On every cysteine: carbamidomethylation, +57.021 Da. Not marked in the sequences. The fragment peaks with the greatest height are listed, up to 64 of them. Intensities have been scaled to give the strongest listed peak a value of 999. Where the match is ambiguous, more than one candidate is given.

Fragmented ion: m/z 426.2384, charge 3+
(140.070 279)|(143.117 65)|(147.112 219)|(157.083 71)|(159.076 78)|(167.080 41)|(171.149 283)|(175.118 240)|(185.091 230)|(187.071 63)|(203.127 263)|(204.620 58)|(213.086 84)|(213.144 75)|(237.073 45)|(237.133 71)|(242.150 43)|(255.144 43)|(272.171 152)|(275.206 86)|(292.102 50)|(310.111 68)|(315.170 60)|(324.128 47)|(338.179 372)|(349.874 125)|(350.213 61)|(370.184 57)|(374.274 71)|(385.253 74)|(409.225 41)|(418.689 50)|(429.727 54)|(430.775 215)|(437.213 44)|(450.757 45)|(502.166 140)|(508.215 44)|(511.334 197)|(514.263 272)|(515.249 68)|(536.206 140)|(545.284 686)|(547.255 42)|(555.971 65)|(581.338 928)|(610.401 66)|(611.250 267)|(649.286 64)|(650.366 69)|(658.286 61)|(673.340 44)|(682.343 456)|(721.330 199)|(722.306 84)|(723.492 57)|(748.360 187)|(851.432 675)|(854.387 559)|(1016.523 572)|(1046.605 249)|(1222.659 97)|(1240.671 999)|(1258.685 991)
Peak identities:
y1+ +K 147.112
y2+ +K 275.206
y3+ +V 374.274
y4+ +H 511.334
y5+ +V 610.401
y7++ +HL 430.775
y9+ +GE 1046.605
b2-H2O+ 213.086
b5-H2O+ 536.206
b6-H2O+ 649.286
b7-H2O+ 748.360
ID: ETGEHLVHVKK (prob. 90%)
Modified residues: none | Chemical formula: C56H93N17O17 | Calculated mass: 1275.6935 Da | Matched intensity: 13% | Protein: Filamin-A (FLNA, P21333) | Precursor neutral mass: 1275.693 Da

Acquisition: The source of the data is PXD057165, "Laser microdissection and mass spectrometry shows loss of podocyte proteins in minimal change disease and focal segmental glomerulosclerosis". The specimen is from Homo sapiens. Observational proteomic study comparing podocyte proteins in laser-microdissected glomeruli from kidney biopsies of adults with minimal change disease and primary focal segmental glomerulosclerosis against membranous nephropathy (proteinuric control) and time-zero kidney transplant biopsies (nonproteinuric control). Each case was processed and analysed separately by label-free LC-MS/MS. FFPE kidney sections on PEN slides, deparaffinized; glomeruli laser-microdissected; proteins extracted by heating at 98°C in Tris/zwittergent, reduced with TCEP, alkylated with iodoacetamide, digested with trypsin/LysC; label-free LC-MS/MS on Q Exactive. The sample: material: kidney glomeruli (laser-microdissected, FFPE biopsy); clinical group: membranous nephropathy. Cleavage enzyme: trypsin. The spectra were recorded on Q Exactive.